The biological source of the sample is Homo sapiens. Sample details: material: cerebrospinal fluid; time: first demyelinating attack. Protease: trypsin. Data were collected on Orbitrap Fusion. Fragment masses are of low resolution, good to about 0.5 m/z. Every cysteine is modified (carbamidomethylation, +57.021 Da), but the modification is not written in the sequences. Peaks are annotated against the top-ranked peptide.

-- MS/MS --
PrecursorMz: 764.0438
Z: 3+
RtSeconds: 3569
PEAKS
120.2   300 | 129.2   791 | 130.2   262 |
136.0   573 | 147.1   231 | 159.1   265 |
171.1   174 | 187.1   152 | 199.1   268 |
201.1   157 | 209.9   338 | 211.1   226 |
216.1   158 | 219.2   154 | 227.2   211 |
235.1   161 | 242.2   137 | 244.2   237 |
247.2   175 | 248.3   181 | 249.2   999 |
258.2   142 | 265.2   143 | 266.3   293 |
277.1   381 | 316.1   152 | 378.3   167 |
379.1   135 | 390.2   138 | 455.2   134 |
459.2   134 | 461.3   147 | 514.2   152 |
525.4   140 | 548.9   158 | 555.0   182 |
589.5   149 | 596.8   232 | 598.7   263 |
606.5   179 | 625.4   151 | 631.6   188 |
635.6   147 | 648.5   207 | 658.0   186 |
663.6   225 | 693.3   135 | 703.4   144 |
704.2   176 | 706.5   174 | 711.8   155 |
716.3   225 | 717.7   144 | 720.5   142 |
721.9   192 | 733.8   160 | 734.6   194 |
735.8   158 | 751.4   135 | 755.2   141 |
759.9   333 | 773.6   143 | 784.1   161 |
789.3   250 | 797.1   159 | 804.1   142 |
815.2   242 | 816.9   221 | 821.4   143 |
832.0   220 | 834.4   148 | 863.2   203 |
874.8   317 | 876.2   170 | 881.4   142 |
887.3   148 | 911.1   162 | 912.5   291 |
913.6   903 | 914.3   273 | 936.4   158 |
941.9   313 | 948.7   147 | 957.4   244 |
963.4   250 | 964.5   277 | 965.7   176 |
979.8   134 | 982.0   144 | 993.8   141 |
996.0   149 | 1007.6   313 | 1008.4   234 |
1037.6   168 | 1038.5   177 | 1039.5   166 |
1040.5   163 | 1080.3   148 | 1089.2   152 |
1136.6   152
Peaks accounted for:
ion	m/z
y1 +K	147.1
y4 +SAR	461.3
y6 +SW	734.6
y7 +S	821.4
y9 +TD	1037.6
y10 +V	1136.6
y16²⁺	913.6
y19²⁺ +YTS	1089.2
b2 +IY	277.1
b3 +T	378.3
y1-H2O	129.2
a2	249.2
y8 or b8	936.4
b9 or y18²⁺	1007.6
imm(F)	120.2
imm(Y)	136.0
imm(W)	159.1
Peptide: IYTSPTWSAFVTDSSWSARK
Confidence: 99%
Other contenders: nothing close
Monoisotopic mass: 2289.1066 Da
Protein: Galectin-3-binding protein (LGALS3BP, Q08380)
Position in protein: 408-427
Precursor neutral mass: 2289.110 Da
Order taken from the database: P5-F10, T12-D13, S15-W16, S17-R19